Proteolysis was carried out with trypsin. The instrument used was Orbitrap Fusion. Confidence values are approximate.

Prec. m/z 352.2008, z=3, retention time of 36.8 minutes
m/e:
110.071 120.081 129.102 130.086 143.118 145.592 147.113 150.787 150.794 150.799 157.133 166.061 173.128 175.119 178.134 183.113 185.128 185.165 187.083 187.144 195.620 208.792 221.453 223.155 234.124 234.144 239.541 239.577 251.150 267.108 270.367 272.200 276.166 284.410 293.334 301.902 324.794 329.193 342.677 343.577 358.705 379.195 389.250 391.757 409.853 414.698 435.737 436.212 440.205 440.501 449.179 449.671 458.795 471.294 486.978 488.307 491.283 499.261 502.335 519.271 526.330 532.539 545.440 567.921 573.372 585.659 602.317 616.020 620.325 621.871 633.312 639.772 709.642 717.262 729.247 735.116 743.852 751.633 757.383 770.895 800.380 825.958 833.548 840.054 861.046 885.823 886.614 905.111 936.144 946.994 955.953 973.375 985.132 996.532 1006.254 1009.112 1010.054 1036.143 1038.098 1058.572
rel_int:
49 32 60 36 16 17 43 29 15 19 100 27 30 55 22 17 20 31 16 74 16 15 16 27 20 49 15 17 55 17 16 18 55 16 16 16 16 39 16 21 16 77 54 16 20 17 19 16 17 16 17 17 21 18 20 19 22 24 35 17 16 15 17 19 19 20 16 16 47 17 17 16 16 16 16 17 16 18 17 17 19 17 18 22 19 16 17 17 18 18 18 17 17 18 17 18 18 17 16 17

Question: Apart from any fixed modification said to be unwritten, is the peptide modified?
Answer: Negative.

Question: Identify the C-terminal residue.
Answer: Lysine (K)

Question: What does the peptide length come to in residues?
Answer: Number of residues: 10.

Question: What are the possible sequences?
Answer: AILHEGSISK [secure]

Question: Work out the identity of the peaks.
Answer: H immonium = 110.07, y1-H2O = 129.10, y1-NH3 = 130.09, y1 = 147.11, a2 = 157.13, b2 = 185.13, y2 = 234.14, y7^2+ = 379.20, y8^2+ = 435.74, y5 = 491.28, y6-H2O = 602.32, y6 = 620.33, y7 = 757.38

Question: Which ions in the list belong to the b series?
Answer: b2.